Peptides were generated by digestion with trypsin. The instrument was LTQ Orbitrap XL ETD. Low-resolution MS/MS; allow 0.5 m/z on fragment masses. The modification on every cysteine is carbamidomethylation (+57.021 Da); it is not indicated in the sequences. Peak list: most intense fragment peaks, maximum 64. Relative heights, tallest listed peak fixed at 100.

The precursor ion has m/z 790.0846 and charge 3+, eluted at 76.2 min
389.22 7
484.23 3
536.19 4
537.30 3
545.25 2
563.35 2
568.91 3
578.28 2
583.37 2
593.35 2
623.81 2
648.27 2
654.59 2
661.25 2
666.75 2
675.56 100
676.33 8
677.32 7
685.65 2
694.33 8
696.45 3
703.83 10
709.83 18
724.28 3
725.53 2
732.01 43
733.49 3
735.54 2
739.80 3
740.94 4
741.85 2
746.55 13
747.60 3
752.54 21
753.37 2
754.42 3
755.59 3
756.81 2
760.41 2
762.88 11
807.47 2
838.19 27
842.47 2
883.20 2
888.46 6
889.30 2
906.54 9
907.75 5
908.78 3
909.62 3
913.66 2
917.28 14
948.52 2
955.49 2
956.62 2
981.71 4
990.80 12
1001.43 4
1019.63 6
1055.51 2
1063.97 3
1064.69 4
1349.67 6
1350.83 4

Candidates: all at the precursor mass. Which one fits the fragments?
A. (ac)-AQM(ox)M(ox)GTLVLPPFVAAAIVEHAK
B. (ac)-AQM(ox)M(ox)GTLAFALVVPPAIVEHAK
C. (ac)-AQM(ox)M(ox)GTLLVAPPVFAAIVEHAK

Best fit: A
Matched b and y ions stand at 20 for A, 13 for B and 16 for C.

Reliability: 99%
Peak labels:
- b3+, 389.22
- y4+, 484.23
- b4+, 536.19
- y5+, 583.37
- b5+, 593.35
- y13++, 675.56
- b6+, 694.33
- y6+, 696.45
- y20-H2O+++, 703.83
- y20+++, 709.83
- y14++, 732.01
- y21-H2O+++, 746.55
- y21+++, 752.54
- b7+, 807.47
- y16++, 838.19
- b8+, 906.54
- y9+, 909.62
- y18++, 917.28
- y19++, 990.80
- b9+, 1019.63